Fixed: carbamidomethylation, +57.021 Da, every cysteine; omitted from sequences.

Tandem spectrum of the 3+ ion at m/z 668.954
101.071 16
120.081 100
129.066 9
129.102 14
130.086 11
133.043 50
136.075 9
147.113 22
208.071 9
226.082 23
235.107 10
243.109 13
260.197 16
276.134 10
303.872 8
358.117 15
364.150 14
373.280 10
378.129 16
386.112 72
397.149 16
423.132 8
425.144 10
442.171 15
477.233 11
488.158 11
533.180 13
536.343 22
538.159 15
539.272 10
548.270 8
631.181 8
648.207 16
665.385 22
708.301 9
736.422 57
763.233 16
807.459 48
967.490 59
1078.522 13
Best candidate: [Gln->pyro-Glu]-QNCFDDFQCAAEYLIK
Conf.: very high
Mods: cyclisation to pyroglutamate on the N-terminus; Formula: C88H125N21O29S2; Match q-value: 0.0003; Protein: Prolyl endopeptidase (PREP, P48147); Protein's organism: Homo sapiens; Order not fixed by the main ion series: Q1-N2, F7-Q8
Peak annotations:
Imm-Q: 101.071
Imm-F: 120.081
y1-H2O: 129.102
y1-NH3: 130.086
Imm-C(cam): 133.043
Imm-Y: 136.075
y1: 147.113
b2-H2O: 208.071
b2: 226.082
y2: 260.197
internal-FQ: 276.134
a3: 358.117
internal-AEY: 364.150
y3: 373.280
internal-FDD: 378.129
b3: 386.112
internal-CFD: 423.132
internal-AEYL: 477.233
b4: 533.180
y4: 536.343
internal-CFDD: 538.159
y9-H2O^2+: 539.272
b5-NH3: 631.181
b5: 648.207
y5: 665.385
y6: 736.422
b6: 763.233
y7: 807.459
y8: 967.490
y9-NH3: 1078.522

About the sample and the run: Species: Homo sapiens. Sample conditions: material: right atrium biopsy; clinical group: mitral valve regurgitation; fraction: 8. The protein sample was treated with trypsin for digestion. Peptides were fragmented with HCD and the spectra were recorded on Q Exactive.